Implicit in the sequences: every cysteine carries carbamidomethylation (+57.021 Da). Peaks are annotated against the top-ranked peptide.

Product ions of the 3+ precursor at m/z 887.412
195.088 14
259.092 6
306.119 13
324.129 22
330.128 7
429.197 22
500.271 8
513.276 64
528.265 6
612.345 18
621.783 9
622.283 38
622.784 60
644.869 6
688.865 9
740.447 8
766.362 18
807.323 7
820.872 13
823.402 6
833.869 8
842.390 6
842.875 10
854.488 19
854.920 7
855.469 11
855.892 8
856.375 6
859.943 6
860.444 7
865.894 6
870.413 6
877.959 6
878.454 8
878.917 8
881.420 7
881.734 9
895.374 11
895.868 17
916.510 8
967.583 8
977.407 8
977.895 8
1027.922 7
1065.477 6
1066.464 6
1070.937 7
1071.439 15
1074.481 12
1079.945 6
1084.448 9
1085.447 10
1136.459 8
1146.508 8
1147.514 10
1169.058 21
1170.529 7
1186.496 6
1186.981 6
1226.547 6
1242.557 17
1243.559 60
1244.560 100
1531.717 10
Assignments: {"513.276": "y5", "1243.559": "b22(2+)", "324.129": "b3", "1169.058": "y20(2+)", "854.488": "y8", "612.345": "y6", "895.868": "b15-NH3(2+) isotope", "195.088": "b2", "306.119": "b3-H2O", "1074.481": "b18(2+)", "895.374": "b15-NH3(2+)", "881.734": "parent-NH3(3+)", "967.583": "y9", "740.447": "y7", "881.420": "parent-H2O(3+)", "1065.477": "b18-H2O(2+)"}
Leading candidate: HGEPFTKEEMESCMINKVPGSPR
Conf.: probable, 90%
PTMs: only the fixed ones | Matched intensity: 35% | Cleavages seen: 8 of 22 | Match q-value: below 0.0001 | Organism: Nasonia vitripennis | Measured neutral mass: 2659.214 Da | Order not fixed by the main ion series: H1-G2, P4-M14, P19-P22

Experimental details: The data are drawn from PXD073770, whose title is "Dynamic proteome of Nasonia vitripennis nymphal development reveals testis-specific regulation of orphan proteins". Sampled organism(s): Nasonia vitripennis. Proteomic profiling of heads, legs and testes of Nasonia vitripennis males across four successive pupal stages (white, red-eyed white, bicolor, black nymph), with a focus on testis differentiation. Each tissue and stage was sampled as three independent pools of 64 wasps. Peptides were produced with trypsin as the protease. MS/MS acquired on Q Exactive HF.